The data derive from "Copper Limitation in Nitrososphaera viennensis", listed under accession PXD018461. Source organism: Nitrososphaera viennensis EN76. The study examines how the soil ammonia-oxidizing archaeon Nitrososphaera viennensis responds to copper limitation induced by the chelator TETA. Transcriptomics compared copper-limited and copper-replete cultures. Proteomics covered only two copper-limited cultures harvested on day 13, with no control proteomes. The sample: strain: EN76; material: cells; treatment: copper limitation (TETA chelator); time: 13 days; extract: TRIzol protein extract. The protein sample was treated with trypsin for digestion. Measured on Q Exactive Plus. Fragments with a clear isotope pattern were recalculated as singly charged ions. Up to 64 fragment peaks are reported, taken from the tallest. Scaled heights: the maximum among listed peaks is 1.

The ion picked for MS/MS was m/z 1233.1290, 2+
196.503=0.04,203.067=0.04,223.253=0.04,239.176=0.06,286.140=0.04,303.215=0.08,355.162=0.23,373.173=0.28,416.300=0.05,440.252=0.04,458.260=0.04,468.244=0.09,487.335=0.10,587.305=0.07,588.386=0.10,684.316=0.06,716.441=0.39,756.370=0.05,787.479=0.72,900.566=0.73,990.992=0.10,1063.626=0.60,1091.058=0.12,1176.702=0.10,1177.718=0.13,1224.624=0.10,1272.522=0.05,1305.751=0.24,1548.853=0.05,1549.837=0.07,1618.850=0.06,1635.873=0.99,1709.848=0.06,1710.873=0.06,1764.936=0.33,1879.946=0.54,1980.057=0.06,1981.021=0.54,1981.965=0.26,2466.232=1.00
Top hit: GIDSLTDQSNEELYLAQTALRK - confident
Modifications: none | Monoisotopic mass: 2464.2445 Da | Explained intensity: 60% | Backbone bonds with an ion: 15 of 21 | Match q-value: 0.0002 | Source protein: Roadblock/LAMTOR2 domain-containing protein (NVIE_023410, A0A060HN49) | Organism: Nitrososphaera viennensis | Observed mass: 2464.243 Da | Order not shown by the fragments: G1-D3, L5-T6, D7-Q8, N10-E11, R21-K22
Fragment annotation: 203.067 [int. DS], 286.140 [b3], 303.215 [y2], 355.162 [b4-H2O], 373.173 [b4], 416.300 [y3], 468.244 [b5-H2O], 487.335 [y4], 587.305 [b6], 588.386 [y5], 684.316 [b7-H2O], 716.441 [y6], 787.479 [y7], 900.566 [y8], 1063.626 [y9], 1176.702 [y10], 1224.624 [precursor-NH3++], 1272.522 [b12-NH3], 1305.751 [y11], 1548.853 [y13], 1618.850 [y14-NH3], 1635.873 [y14]